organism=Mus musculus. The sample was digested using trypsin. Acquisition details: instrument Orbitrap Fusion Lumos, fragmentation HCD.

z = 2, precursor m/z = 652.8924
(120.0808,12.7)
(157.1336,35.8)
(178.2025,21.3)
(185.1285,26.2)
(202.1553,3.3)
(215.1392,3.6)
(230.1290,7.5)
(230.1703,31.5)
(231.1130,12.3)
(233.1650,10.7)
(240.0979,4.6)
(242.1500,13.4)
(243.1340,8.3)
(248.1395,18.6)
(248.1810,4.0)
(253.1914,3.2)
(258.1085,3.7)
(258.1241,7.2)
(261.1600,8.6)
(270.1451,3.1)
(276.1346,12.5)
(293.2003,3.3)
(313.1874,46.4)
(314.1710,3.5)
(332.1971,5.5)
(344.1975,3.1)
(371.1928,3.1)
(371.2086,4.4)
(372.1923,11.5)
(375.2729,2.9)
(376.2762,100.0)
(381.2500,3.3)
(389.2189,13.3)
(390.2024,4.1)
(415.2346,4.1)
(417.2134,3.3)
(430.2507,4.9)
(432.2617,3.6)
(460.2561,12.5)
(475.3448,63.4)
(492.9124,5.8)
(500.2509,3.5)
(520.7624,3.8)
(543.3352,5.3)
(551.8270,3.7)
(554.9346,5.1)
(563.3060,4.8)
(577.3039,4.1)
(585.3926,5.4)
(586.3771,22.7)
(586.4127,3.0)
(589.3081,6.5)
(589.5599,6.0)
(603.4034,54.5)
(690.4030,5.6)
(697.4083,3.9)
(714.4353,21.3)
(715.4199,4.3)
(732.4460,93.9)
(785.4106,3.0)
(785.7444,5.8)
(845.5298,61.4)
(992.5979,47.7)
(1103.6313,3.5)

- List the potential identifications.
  {"ALQFLEQVK(tmt)": "99%"}

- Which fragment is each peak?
  imm. F at 120.0808; a2 at 157.1336; b2 at 185.1285; int LE-CO at 215.1392; whole tag at 230.1703; int FL-CO at 233.1650; int EQ-H2O at 240.0979; int LQ at 242.1500; int LE at 243.1340; int QF-CO at 248.1395; int EQ at 258.1085; int FL at 261.1600; int QF at 276.1346; b3 at 313.1874; int LEQ at 371.1928; int FLE-H2O at 372.1923; y1 at 376.2762; int LQF at 389.2189; int FLE at 390.2024; a4 at 432.2617; b4 at 460.2561; y2 at 475.3448; y7-H2O(2+) at 551.8270; y3-H2O at 585.3926; y3-NH3 at 586.3771; y3 at 603.4034; y4-H2O at 714.4353; y4-NH3 at 715.4199; y4 at 732.4460; y5 at 845.5298; y6 at 992.5979; y7-NH3 at 1103.6313